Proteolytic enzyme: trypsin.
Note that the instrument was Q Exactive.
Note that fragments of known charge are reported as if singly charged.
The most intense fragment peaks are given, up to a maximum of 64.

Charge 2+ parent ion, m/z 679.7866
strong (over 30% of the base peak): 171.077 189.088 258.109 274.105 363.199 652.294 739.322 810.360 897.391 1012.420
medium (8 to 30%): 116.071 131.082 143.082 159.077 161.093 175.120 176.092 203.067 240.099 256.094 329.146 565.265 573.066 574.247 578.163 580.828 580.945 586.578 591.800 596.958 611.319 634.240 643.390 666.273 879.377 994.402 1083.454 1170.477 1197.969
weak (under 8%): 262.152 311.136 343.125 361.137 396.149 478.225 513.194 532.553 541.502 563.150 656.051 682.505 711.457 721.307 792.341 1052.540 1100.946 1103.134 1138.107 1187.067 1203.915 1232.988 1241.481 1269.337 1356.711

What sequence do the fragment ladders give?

Precursor neutral mass is 1357.559 Da (m/z 679.7866, charge state 2+).

y series, C-terminal residue first, counted from water plus a proton (19.018):
y1 175.120: +156.102 = R
y2 262.152: +87.032 = S
y3 363.199: +101.047 = T
y4 478.225: +115.026 = D
y5 565.265: +87.040 = S
y6 652.294: +87.029 = S
y7 739.322: +87.028 = S
y8 810.360: +71.038 = A
y9 897.391: +87.031 = S
y10 1012.420: +115.029 = D
y11 1083.454: +71.034 = A
y12 1170.477: +87.023 = S
The whole peptide (MH+) lies 188.09 above the last y ion, matching a gap that may be S + T (this step gives no order)

These steps get as far as {188.09}SADSASSSDTSR, leaving the gaps open.

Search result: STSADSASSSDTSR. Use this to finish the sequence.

188.09 = ST (calculated 188.080)
The peptide's calculated mass is 1357.559 Da.

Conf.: 99%
Assignments: internal SA-CO 131.08; internal SA 159.08; a2 161.09; b2-H2O 171.08; y1 175.12; b2 189.09; internal DS 203.07; internal SAD-H2O 256.09; b3-H2O 258.11; y2 262.15; internal SAD 274.11; b4-H2O 329.15; internal SADS 361.14; y3 363.20; y4 478.23; y5 565.27; y6 652.29; y7-H2O 721.31; y7 739.32; y8-H2O 792.34; y8 810.36; y9-H2O 879.38; y9 897.39; y10-H2O 994.40; y10 1012.42; y11 1083.45; y12 1170.48